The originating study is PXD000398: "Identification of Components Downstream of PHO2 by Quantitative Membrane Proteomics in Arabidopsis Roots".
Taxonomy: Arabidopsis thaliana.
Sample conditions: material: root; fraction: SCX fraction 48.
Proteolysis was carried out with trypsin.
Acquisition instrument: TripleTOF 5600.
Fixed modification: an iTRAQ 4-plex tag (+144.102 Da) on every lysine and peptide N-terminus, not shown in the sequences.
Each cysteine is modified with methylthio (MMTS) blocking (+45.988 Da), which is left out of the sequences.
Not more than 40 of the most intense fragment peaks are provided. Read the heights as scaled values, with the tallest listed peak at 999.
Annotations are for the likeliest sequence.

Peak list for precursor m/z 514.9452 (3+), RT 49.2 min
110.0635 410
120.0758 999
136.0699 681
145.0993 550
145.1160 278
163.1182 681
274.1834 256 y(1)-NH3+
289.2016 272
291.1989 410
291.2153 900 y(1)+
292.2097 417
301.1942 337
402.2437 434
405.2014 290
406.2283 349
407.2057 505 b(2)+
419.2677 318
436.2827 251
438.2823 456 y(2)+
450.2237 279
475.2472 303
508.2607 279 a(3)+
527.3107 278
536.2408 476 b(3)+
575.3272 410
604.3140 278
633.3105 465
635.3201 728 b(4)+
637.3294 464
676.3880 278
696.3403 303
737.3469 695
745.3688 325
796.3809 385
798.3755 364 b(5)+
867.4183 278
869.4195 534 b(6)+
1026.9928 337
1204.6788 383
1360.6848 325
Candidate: FDEVYAVHFK, 0.99
Modified residues: only the fixed ones
Calculated mass: 1541.8122 Da
Precursor error: +1.0 ppm
Matched intensity: 27%
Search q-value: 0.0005
Observed mass: 1541.814 Da
Stretches of unproven order: F1-D2, V7-H8